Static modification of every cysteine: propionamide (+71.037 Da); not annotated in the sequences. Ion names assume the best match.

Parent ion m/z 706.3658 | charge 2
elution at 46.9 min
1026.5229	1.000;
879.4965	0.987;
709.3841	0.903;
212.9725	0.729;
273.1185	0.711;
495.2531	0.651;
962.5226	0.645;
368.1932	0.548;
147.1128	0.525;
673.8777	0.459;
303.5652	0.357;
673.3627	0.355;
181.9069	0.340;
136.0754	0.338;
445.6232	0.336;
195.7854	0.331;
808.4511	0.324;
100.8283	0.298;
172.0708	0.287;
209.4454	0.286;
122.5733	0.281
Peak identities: 147.11 y1; 495.25 y4; 709.38 y6; 808.45 y7; 879.50 y8; 1026.52 y9; 172.07 b2; 273.12 b3; 962.52 y9-CH4SO; 368.19 b4-H2O; 136.08 Y immonium
Assignment: GNTLM[Oxidation]AVTLGQYK (prob. 99%)
Mass error: -0.5 ppm
Backbone bonds with an ion: 8 of 12
Organism: Bos taurus
Residues the ladder does not order: G1-N2, T8-L9, G10-Y12

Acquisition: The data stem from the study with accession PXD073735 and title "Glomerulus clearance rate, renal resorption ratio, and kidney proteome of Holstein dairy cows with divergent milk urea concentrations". Sample origin: Bos taurus. Experimental condition: strain: German Holstein; material: kidney cortex and medulla; medium: total mixed ration, 15% crude protein. Cleavage enzyme: trypsin. Measurements were performed with Q Exactive HF as the instrument.